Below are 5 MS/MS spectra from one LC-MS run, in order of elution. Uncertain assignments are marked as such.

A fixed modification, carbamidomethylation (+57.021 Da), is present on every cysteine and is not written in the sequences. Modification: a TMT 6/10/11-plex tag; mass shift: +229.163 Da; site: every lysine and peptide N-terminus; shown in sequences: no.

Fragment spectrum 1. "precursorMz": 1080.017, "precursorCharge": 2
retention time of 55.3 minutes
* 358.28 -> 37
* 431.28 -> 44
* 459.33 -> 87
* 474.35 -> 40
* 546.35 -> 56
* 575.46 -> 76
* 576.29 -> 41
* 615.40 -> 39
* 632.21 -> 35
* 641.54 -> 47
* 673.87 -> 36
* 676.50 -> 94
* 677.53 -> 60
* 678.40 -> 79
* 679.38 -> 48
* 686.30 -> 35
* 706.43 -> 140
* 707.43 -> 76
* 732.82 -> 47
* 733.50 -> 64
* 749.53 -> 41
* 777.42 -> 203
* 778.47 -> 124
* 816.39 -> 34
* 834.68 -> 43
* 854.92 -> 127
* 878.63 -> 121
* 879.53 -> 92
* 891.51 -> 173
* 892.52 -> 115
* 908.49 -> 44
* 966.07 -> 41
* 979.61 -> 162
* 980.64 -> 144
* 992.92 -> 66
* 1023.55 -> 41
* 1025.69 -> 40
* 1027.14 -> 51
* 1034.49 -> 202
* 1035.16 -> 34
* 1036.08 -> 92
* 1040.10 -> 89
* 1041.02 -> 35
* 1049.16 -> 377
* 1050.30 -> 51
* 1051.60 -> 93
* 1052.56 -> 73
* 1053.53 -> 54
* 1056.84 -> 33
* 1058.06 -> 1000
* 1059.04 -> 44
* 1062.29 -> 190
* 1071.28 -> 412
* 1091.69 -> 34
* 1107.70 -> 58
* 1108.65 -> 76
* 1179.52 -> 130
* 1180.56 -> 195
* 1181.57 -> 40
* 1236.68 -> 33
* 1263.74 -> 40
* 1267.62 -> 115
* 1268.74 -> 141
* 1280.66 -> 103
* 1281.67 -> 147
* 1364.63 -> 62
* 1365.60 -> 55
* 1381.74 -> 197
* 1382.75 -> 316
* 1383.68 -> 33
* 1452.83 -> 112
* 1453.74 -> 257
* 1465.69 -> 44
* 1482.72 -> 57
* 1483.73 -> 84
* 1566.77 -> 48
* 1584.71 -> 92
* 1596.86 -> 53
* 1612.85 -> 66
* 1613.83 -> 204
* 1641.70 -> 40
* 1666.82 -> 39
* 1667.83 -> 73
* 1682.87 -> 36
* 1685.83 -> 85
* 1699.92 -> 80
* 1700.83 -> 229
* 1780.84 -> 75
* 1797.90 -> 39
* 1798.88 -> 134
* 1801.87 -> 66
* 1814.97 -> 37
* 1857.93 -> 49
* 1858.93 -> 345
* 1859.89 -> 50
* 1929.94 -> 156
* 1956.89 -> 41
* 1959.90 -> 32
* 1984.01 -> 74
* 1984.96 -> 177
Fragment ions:
358.28: b2
431.28: a3
459.33: b3
474.35: y3
546.35: b4
575.46: y4
676.50: y5
678.40: a5
706.43: b5
707.43: b5 M+1
749.53: a6
777.42: b6 or y6
878.63: y7
891.51: b7
892.52: b7 M+1
979.61: y8
1023.55: a8
1034.49: b8-NH3
1051.60: b8
1052.56: b8 M+1
1071.28: p-H2O^2+
1091.69: y9-NH3
1108.65: y9
1180.56: b9
1181.57: b9 M+1
1263.74: b10-H2O
1268.74: y10
1281.67: b10
1382.75: y11
1383.68: y11 M+1
1453.74: y12
1465.69: b12-H2O
1483.73: b12
1566.77: b13-H2O
1584.71: b13
1613.83: y13
1667.83: b14-H2O
1682.87: y14-H2O
1685.83: b14
1700.83: y14
1780.84: b15-H2O
1798.88: b15
1801.87: y15
1858.93: y16
1859.89: y16 M+1
1984.96: b16
ID: AGTSCANCQ[Deamidated]TTTTTLWR
Estimated confidence: 0.70
Other contenders: AGTSCAN[Deamidated]CQTTTTTLWR, probability 0.15; AGTSCANCQTTTTTLWR as its M+1 isotope, probability 0.05
Neutral mass: 2158.019 Da

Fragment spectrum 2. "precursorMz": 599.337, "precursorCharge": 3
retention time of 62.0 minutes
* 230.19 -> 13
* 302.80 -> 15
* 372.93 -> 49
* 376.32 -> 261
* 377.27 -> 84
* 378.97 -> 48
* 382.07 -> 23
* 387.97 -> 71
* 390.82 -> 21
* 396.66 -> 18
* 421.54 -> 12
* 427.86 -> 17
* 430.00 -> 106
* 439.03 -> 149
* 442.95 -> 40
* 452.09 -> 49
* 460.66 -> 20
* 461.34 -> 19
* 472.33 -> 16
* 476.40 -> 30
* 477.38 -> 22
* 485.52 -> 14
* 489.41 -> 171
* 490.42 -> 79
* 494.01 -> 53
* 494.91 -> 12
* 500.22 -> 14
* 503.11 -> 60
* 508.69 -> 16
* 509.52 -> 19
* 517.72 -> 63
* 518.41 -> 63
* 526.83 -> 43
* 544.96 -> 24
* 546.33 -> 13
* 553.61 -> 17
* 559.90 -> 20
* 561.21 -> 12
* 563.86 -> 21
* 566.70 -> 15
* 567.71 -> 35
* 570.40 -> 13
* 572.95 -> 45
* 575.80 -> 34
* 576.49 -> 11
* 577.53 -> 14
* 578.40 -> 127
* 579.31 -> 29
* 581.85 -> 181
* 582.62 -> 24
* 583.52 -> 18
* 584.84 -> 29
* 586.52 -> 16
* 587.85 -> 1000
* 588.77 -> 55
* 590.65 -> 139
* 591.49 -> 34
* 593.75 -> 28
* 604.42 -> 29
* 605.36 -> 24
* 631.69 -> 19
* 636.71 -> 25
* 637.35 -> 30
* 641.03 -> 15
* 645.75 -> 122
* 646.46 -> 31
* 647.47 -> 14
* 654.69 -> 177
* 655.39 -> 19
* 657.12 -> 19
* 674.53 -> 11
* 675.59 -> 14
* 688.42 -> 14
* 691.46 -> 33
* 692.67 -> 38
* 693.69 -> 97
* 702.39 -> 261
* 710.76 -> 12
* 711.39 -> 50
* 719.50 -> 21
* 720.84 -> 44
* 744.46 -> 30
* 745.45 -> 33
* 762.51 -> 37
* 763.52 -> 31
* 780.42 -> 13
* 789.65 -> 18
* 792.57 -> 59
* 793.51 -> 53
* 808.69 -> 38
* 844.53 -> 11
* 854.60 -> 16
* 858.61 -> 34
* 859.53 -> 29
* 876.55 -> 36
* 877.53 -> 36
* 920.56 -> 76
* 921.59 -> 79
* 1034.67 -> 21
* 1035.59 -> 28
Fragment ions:
376.32: y1
430.00: y6-H2O^2+
439.03: y6^2+
476.40: b2
489.41: y2
587.85: y9-H2O^2+
590.65: y3
591.49: y3 M+1
604.42: b3
654.69: b10^2+
691.46: b4
744.46: y5-H2O
745.45: y5-NH3
762.51: y5
792.57: b5
876.55: y6
920.56: b6
1034.67: b7
ID: FVQSTQNN[Deamidated]GTLK
Estimated confidence: 0.95
Other contenders: -
Modified residues: deamidation on N8
Backbone bonds with an ion: 9 of 11
Neutral mass: 1794.989 Da
Residues whose order the peaks leave open: F1-V2, N8-G9

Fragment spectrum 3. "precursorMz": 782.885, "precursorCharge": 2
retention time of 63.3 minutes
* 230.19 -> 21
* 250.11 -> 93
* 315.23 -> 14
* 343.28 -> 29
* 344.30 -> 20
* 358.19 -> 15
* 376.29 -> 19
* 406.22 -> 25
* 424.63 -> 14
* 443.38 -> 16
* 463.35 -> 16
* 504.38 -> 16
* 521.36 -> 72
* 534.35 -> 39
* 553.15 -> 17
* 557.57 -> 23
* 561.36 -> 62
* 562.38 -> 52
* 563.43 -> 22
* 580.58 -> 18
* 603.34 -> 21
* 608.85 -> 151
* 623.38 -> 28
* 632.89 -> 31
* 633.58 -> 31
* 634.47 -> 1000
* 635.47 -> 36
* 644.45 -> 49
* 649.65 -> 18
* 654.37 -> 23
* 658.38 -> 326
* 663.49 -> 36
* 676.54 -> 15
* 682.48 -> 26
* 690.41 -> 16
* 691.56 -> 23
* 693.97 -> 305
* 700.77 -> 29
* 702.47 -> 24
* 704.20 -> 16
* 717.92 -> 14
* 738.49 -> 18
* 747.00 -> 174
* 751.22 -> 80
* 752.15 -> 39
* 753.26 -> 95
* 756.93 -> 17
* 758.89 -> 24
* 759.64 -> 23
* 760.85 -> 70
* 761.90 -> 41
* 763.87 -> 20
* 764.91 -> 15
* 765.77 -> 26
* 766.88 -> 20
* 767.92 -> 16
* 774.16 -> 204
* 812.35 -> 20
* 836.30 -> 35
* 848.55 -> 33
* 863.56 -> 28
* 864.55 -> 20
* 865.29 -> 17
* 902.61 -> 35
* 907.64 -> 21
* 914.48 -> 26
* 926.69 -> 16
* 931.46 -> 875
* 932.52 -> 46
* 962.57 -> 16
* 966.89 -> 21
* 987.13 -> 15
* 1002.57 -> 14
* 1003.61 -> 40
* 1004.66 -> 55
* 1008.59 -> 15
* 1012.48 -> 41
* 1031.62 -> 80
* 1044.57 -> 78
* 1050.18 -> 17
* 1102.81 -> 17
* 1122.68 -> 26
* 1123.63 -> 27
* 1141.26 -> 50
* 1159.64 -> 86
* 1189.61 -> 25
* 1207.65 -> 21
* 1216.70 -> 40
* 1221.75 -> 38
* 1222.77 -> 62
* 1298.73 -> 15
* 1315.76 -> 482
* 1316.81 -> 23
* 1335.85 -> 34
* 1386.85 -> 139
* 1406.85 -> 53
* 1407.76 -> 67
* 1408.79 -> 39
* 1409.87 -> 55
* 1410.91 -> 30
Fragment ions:
250.11: y2
406.22: y4
521.36: b2
534.35: y5
634.47: b3
635.47: b3 M+1
663.49: y6
774.16: p-H2O^2+
902.61: b6
914.48: y9-NH3
931.46: y9
932.52: y9 M+1
1003.61: a7
1031.62: b7
1044.57: y10
1159.64: b8
1189.61: y11-H2O
1207.65: y11
1216.70: b9
1315.76: b10
1316.81: b10 M+1
1386.85: b11
ID: QYLPGNEQGVAC
Estimated confidence: 0.99
Other contenders: -
Modified residues: only the fixed ones
Backbone bonds with an ion: 9 of 11
Neutral mass: 1563.755 Da
Cleavage: one end was not made by the enzyme
Residues whose order the peaks leave open: P4-N6

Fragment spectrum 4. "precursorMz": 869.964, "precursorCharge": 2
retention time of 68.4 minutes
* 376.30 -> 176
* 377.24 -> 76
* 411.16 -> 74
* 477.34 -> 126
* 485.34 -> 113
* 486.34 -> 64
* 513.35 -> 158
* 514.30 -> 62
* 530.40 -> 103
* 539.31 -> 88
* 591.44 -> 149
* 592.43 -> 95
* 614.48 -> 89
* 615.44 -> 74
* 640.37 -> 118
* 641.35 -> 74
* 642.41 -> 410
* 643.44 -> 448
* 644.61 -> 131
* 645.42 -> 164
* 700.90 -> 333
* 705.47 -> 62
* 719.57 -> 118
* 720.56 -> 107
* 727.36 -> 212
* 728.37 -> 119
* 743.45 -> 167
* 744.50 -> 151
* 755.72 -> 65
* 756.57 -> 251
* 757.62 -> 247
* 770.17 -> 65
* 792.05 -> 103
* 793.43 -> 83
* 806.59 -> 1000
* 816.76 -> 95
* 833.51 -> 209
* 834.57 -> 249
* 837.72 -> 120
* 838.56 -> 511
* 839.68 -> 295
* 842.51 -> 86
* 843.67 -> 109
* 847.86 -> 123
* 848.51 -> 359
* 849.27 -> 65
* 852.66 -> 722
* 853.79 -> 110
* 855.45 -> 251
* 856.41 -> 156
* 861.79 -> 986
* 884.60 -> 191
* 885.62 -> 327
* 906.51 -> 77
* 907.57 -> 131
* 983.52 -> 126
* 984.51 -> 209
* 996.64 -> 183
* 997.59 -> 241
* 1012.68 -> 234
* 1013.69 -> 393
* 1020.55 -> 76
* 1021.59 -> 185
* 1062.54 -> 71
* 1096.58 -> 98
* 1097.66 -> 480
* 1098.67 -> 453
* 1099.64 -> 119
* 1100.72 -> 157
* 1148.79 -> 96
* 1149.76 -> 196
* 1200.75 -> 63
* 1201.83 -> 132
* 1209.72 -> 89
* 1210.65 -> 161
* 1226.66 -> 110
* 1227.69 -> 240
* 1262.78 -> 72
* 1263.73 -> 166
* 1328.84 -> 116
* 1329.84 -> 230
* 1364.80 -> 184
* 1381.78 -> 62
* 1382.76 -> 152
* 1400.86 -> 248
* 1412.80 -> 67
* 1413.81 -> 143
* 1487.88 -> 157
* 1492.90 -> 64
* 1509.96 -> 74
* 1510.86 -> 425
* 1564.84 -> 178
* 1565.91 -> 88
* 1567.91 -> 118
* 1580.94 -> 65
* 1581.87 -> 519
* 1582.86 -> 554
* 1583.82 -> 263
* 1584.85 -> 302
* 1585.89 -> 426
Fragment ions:
376.30: y1
477.34: y2
485.34: a2
513.35: b2
514.30: b2 M+1
591.44: y3
614.48: a3
642.41: b3
719.57: y4
743.45: b4
833.51: y5
861.79: p-NH3^2+
906.51: b5
996.64: y6
1020.55: b6
1097.66: y7
1226.66: y8
1262.78: b8
1412.80: y9
ID: PWETYNQNTK
Estimated confidence: 0.99
Other contenders: -
Modified residues: only the fixed ones
Backbone bonds with an ion: 9 of 9
Neutral mass: 1737.913 Da
Residues whose order the peaks leave open: none

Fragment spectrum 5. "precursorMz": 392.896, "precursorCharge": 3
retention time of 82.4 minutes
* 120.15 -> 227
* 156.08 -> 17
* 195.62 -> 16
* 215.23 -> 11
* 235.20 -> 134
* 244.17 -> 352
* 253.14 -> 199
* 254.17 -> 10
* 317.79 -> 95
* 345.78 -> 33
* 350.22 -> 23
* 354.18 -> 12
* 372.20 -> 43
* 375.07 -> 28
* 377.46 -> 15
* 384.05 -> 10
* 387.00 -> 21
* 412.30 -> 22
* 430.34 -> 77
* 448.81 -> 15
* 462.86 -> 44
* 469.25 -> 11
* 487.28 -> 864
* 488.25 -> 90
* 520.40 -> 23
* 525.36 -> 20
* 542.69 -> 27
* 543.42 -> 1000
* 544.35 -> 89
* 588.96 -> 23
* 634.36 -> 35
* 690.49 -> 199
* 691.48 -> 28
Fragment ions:
120.15: imm F
156.08: y1
235.20: y2-H2O
244.17: y4^2+
253.14: y2
317.79: y5^2+
345.78: b4^2+
372.20: y3-H2O
387.00: p-H2O^3+
412.30: b2-H2O
430.34: b2
462.86: b6^2+
487.28: y4
488.25: y4 M+1
525.36: b3-H2O
543.42: b3
544.35: b3 M+1
634.36: y5
690.49: b4
691.48: b4 M+1
ID: LSLFPHPH
Estimated confidence: 0.99
Other contenders: -
Modified residues: only the fixed ones
Backbone bonds with an ion: 5 of 7
Neutral mass: 1175.666 Da
Cleavage: one end was not made by the enzyme
Residues whose order the peaks leave open: L1-S2, P5-H6

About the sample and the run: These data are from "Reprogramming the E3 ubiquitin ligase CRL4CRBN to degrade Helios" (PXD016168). Organism of origin: Homo sapiens. Proteolytic enzyme: trypsin. The fragmentation method was CID, and the measurements were made on Orbitrap Fusion Lumos. Fragments were measured at unit resolution, so match them within 0.5 m/z.